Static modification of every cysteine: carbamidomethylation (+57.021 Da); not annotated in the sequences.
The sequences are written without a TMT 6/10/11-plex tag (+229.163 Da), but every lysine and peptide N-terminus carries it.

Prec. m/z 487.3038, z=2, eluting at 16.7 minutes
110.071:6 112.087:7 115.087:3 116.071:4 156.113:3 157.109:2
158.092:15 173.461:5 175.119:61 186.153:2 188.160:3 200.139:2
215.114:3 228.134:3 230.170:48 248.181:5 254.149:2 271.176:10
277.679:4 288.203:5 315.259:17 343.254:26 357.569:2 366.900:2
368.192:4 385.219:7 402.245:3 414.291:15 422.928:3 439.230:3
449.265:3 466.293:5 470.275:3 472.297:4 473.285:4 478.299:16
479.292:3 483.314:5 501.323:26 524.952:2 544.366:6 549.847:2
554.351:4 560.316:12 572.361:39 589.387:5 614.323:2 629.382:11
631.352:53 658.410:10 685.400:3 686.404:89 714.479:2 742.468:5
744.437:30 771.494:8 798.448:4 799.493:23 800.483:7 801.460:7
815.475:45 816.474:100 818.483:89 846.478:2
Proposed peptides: {"LASANLR": "99%"}
Mass error: +1.2 ppm | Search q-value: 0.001
Interpreted peaks:
mz,ion
175.119,y(1)
288.203,y(2)
402.245,y(3)
473.285,y(4)
560.316,y(5)
631.352,y(6)
343.254,b(1)
414.291,b(2)
501.323,b(3)
572.361,b(4)
686.404,b(5)
799.493,b(6)
157.109,y(1)-H2O
158.092,y(1)-NH3
271.176,y(2)-NH3
385.219,y(3)-NH3
614.323,y(6)-NH3
483.314,b(3)-H2O
554.351,b(4)-H2O
315.259,a(1)
544.366,a(4)
658.410,a(5)
771.494,a(6)
478.299,p-H2O++
200.139,int NL-CO
228.134,int NL
112.087,Imm-R-NH3
230.170,whole tag

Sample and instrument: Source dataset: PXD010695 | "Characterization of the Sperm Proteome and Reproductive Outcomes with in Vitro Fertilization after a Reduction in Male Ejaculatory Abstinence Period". Organism of origin: Homo sapiens. Conditions of this sample: material: sperm from semen; clinical group: normal. The protease used was trypsin. Instrument and fragmentation method: Orbitrap Fusion, HCD.